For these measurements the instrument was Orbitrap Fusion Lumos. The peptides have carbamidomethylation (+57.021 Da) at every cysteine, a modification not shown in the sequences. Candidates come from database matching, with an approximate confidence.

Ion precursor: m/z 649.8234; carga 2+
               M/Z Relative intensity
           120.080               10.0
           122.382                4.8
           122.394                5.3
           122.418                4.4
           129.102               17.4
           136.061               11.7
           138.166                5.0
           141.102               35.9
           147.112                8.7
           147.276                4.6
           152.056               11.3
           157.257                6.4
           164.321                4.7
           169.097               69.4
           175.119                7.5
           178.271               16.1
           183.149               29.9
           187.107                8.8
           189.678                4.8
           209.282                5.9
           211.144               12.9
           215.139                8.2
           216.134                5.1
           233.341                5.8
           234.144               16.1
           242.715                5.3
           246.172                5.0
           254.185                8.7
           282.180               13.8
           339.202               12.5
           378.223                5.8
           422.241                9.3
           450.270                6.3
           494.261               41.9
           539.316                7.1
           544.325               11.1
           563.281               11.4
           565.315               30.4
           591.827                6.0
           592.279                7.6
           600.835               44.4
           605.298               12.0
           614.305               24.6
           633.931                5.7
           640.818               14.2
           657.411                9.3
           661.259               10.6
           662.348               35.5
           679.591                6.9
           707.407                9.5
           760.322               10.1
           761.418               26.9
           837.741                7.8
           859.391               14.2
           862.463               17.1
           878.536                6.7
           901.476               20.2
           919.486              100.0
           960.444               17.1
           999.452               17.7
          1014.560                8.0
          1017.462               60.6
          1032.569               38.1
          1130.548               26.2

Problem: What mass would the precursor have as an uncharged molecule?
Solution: That works out to 1297.632 Da: (m/z − 1.00728) × 2.

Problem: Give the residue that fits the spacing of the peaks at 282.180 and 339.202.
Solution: The residue matching the gap of 57.022 is glycine (G), residue mass 57.021.

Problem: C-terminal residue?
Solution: The residue is lysine (K).

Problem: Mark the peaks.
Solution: 147.112 -> y1 | 234.144 -> y2 | 494.261 -> y4 | 661.259 -> y5 | 760.322 -> y6 | 859.391 -> y7 | 960.444 -> y8 | 1017.462 -> y9 | 1130.548 -> y10 | 614.305 -> y11++ | 169.097 -> b2 | 282.180 -> b3 | 339.202 -> b4 | 539.316 -> b6 | 129.102 -> y1-H2O | 216.134 -> y2-H2O | 563.281 -> y5-H3PO4 | 662.348 -> y6-H3PO4 | 761.418 -> y7-H3PO4 | 862.463 -> y8-H3PO4 | 919.486 -> y9-H3PO4 | 999.452 -> y9-H2O | 1032.569 -> y10-H3PO4 | 565.315 -> y11-H3PO4++ | 605.298 -> y11-H2O++ | 422.241 -> b5-H2O | 707.407 -> b8-H3PO4 | 141.102 -> a2 | 254.185 -> a3 | 600.835 -> prec-H3PO4++ | 640.818 -> prec-H2O++ | 183.149 -> int PI-CO | 211.144 -> int PI

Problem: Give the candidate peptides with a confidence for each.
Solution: APIGTVVS[+79.9663]PYSK
Confidence: 99%

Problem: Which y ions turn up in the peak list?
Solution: y1, y2, y4, y5, y6, y7, y8, y9, y10 and y11.

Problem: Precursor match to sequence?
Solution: Computed m/z 649.8232, giving +0.3 ppm error.

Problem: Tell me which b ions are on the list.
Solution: b2, b3, b4 and b6.